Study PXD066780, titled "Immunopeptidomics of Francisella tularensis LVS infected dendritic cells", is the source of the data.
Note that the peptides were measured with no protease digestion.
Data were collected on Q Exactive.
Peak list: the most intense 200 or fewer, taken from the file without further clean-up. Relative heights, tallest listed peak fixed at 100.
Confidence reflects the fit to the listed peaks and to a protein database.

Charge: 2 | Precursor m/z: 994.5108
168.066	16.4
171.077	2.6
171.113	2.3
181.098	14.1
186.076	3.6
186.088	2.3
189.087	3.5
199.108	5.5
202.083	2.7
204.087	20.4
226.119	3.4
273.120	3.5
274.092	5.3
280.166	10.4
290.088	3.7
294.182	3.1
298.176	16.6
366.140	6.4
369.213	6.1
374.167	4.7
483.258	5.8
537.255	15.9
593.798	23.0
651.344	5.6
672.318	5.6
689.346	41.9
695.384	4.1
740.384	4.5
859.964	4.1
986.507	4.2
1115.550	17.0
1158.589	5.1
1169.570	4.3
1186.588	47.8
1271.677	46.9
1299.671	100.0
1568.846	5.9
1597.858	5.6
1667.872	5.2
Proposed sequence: IPQAERYQEALPTVANST
Chance of being right: 0.90
Competing matches: n/a
Elemental formula: C86H138N24O30
Explained intensity: 80%
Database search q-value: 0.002
Labelled peaks: internal-VA = 171.113 | internal-PT-H2O = 181.098 | internal-AN = 186.088 | y2-H2O = 189.087 | internal-PT = 199.108 | internal-NS = 202.083 | internal-PQ = 226.119 | internal-ANS = 273.120 | internal-PTV-H2O = 280.166 | internal-PTV = 298.176 | internal-PTVA = 369.213 | y4-H2O = 374.167 | internal-PTVAN = 483.258 | b10++ = 593.798 | y7-NH3 = 672.318 | y7 = 689.346 | b6 = 695.384 | b13-H2O++ = 740.384 | b8 = 986.507 | b9 = 1115.550 | a10 = 1158.589 | b10-NH3 = 1169.570 | b10 = 1186.588 | a11 = 1271.677 | b11 = 1299.671 | b15 = 1667.872